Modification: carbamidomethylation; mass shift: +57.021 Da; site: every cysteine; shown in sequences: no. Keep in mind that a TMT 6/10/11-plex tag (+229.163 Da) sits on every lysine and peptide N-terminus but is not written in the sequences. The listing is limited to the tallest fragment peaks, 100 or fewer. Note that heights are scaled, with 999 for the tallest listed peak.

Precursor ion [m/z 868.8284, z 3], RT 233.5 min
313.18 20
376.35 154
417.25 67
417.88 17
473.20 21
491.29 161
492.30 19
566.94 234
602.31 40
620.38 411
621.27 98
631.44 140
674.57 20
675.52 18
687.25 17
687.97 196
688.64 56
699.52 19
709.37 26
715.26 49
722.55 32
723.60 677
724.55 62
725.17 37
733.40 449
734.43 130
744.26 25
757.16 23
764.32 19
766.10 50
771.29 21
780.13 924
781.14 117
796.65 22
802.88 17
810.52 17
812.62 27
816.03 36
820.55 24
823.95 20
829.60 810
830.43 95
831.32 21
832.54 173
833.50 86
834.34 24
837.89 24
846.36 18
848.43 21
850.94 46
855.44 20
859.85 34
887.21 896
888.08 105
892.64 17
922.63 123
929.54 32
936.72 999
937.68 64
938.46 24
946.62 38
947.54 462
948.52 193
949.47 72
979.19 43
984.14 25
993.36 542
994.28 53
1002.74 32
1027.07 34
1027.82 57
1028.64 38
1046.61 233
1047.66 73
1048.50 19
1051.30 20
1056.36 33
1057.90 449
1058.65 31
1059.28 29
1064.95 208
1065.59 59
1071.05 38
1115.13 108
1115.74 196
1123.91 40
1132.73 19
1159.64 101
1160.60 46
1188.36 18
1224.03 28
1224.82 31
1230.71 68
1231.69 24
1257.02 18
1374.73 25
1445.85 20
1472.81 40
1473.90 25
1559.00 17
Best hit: MKDLADELALVDVIEDK
Chance of being right: 0.99
PTMs: only the fixed ones | Elemental formula: C107[13C]12H201N22[15N]3O36S | Explained intensity: 76% | Bonds covered: 12 of 16 | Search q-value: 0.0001 | Neutral mass: 2603.463 Da | Peptide ends: one end was not made by the enzyme | Stretches of unproven order: M1-L4, A5-D6
Peaks accounted for:
y1 376.35
y2 491.29
y2 iso1 492.30
b6²⁺ 566.94
y3-H2O 602.31
y3 620.38
y3 iso1 621.27
b7²⁺ 631.44
b8²⁺ 687.97
b9²⁺ 723.60
y4 733.40
y4 iso1 734.43
b10²⁺ 780.13
b11²⁺ 829.60
y5 832.54
b12²⁺ 887.21
b13²⁺ 936.72
b4 946.62
y6 947.54
y6 iso1 948.52
b14²⁺ 993.36
y7 1046.61
y7 iso1 1047.66
b15²⁺ 1057.90
b16²⁺ 1115.13
y8 1159.64
y8 iso1 1160.60
y9 1230.71
y9 iso1 1231.69
b8 1374.73
b9 1445.85
y11 1472.81
y11 iso1 1473.90
b10 1559.00

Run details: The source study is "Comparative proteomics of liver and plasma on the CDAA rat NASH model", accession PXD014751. The sample analysed here came from Rattus norvegicus. Sample conditions: strain: Han Wistar (RjHan:WI); time: 12 weeks on diet; diet: CDAA and CSAA animals mixed in one TMT plex. Peptides were generated by digestion with trypsin. Instrument: Orbitrap Fusion Lumos; fragmentation: CID. Fragment masses are of low resolution, good to about 0.5 m/z.